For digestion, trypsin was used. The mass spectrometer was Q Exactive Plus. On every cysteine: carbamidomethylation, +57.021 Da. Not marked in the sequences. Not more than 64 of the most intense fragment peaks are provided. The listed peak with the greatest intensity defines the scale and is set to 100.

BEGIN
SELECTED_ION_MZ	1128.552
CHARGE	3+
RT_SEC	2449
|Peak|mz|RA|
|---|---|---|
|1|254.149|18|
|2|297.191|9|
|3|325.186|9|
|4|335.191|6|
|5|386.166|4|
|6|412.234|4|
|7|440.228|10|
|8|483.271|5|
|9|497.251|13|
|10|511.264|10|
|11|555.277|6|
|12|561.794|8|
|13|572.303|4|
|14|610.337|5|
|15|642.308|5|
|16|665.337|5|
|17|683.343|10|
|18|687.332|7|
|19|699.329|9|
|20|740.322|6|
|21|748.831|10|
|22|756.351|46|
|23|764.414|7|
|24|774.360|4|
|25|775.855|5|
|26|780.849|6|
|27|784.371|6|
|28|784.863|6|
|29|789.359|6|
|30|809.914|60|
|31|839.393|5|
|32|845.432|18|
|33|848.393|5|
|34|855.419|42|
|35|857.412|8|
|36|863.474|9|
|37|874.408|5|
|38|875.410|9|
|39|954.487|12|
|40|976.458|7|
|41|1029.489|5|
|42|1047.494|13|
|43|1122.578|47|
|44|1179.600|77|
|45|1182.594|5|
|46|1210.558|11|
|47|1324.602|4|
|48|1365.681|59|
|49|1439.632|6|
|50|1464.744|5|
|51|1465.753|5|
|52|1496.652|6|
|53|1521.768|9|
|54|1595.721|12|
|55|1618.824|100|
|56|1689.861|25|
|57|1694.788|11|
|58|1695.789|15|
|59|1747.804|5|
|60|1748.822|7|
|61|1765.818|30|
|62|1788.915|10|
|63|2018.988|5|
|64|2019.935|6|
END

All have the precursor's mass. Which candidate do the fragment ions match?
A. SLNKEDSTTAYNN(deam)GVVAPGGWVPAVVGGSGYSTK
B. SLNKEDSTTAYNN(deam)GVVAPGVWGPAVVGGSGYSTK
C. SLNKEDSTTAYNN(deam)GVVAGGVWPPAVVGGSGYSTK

The answer is B.

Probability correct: 0.98
Ions assigned:
254.149,int(PGV)
325.186,int(VAPG)
335.191,y3
386.166,int(NN(deam)GV)
440.228,int(PGVW)
497.251,int(PGVWG)
555.277,y5
561.794,y12(2+)
572.303,b5
642.308,y6
683.343,y14(2+)
687.332,b6
699.329,y7
740.322,b14-NH3(2+)
748.831,b14(2+)
756.351,y8
774.360,b7
789.359,b15-H2O(2+)
809.914,y17(2+)
845.432,y18(2+)
855.419,y9
874.408,b17-H2O(2+)
875.410,b8
954.487,y10
976.458,b9
1029.489,b10-H2O
1047.494,b10
1122.578,y12
1179.600,y13
1210.558,b11
1324.602,b12
1365.681,y14
1439.632,b13
1464.744,y15
1465.753,y15 iso1
1496.652,b14
1521.768,y16
1595.721,b15
1618.824,y17
1689.861,y18
1694.788,b16
1695.789,b16 iso1
1747.804,b17-H2O
1748.822,b17-H2O iso1
1765.818,b17
1788.915,y19